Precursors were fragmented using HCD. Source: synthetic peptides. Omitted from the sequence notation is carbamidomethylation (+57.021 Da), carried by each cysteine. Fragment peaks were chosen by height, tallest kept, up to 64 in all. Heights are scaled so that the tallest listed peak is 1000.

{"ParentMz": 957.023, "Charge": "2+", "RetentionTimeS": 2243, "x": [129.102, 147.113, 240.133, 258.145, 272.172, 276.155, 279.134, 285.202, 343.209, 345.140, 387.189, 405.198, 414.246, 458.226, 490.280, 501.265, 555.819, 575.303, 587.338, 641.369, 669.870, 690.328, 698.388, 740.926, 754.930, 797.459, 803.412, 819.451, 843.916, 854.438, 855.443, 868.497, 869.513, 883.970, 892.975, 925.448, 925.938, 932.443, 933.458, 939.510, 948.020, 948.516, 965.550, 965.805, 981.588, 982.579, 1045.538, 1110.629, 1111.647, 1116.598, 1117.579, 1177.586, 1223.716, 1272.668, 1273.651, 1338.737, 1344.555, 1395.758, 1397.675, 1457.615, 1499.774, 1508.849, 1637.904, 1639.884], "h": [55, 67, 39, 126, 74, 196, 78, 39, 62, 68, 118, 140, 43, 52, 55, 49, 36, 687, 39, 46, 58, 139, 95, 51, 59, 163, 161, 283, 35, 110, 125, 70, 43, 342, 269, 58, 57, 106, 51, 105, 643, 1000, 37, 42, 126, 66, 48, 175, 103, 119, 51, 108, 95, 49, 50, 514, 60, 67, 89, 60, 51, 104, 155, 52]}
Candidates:
1. KRENLGVALEIDGLEEK (0.99)
Modified residues: none
Elemental formula: C82H141N23O29
Share of listed intensity explained: 79%
Precursor neutral mass: 1912.031 Da
Order not fixed by the main ion series: N4-L5
Fragment assignments:
948.516: precursor-NH3²⁺
575.303: y5
948.020: precursor-H2O²⁺
1338.737: b12
883.970: b16²⁺
819.451: b15²⁺
892.975: y16²⁺
276.155: y2
1110.629: b10
797.459: b7
803.412: y7
1637.904: b15
405.198: y3
690.328: y6
981.588: b9
258.145: y2-H2O
1116.598: y10
387.189: y3-H2O
932.443: y8
1508.849: b14
1223.716: b11
698.388: b6
868.497: b8
147.113: y1
1395.758: b13
754.930: b14²⁺
669.870: b12²⁺
129.102: y1-H2O
458.226: y8-NH3²⁺
1499.774: y14
1272.668: y12
501.265: y4-NH3
1045.538: y9
641.369: b5
414.246: b3
285.202: b2
555.819: b10²⁺